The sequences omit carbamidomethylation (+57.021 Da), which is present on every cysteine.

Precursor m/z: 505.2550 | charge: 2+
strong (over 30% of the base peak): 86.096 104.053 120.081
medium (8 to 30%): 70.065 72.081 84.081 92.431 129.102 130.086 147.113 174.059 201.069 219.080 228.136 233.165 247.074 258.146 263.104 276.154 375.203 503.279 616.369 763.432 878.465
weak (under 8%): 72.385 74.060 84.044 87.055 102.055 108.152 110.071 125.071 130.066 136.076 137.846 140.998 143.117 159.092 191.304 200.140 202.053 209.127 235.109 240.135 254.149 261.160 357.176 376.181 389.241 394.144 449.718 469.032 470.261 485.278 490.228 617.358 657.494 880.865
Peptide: MDFINIEK (99%)
Molecular formula: C45H72N10O14S; Calculated monoisotopic mass: 1008.4950 Da; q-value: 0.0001; From protein: Leucine--tRNA ligase (leuS, P56457); Protein's organism: Helicobacter pylori; Order taken from the database: none
Interpreted peaks:
84.044: immonium E-H2O
84.081: immonium K-NH3
86.096: immonium L/I
87.055: immonium N
102.055: immonium E
104.053: immonium M
120.081: immonium F
129.102: y1-H2O
130.086: y1-NH3
147.113: y1
200.140: internal IN-CO
219.080: a2
228.136: internal IN
233.165: internal FI-CO
235.109: internal DF-CO
247.074: b2
258.146: y2-H2O
261.160: internal FI
263.104: internal DF
276.154: y2
357.176: internal NIE
375.203: internal FIN
389.241: y3
394.144: b3
470.261: internal INIE
485.278: y4-H2O
490.228: internal DFIN
503.279: y4
616.369: y5
763.432: y6
878.465: y7

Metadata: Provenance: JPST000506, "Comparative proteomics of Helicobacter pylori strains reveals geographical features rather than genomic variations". Experimental condition: organism: Helicobacter pylori. Peptides were produced with trypsin as the protease.